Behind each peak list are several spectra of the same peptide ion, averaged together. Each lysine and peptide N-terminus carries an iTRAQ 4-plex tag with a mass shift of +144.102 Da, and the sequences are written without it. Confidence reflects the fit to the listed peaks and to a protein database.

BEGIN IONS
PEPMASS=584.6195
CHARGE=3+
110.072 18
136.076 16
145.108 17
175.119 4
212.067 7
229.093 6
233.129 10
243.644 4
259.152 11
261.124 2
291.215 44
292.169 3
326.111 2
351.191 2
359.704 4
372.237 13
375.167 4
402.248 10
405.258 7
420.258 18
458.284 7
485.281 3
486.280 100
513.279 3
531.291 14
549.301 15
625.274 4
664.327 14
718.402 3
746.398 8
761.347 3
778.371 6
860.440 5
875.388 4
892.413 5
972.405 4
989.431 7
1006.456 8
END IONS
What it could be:
1. NLNPYNNNDEEK (confidence 99%)
PTMs: only the fixed ones
Elemental formula: C68[13C]6H114N20[15N]2O27
Calculated monoisotopic mass: 1750.8366 Da
Cleavages seen: 10 of 11
Residues whose order the peaks leave open: P4-Y5
Fragment assignments: [(136.076, "imm(Y)"), (145.108, "tag ion"), (229.093, "int. NN"), (233.129, "int. PY-CO"), (259.152, "b1+"), (261.124, "int. PY"), (291.215, "y1+"), (372.237, "b2+"), (375.167, "int. NPY"), (402.248, "y2-H2O+"), (420.258, "y2+"), (458.284, "a3+"), (486.280, "b3+"), (531.291, "y3-H2O+"), (549.301, "y3+"), (625.274, "y9-NH3++"), (664.327, "y4+"), (718.402, "a5+"), (746.398, "b5+"), (761.347, "y5-NH3+"), (778.371, "y5+"), (860.440, "b6+"), (875.388, "y6-NH3+"), (892.413, "y6+"), (989.431, "y7-NH3+"), (1006.456, "y7+")]

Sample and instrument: Sample species: Plasmodium falciparum. Peptide fragmentation: HCD.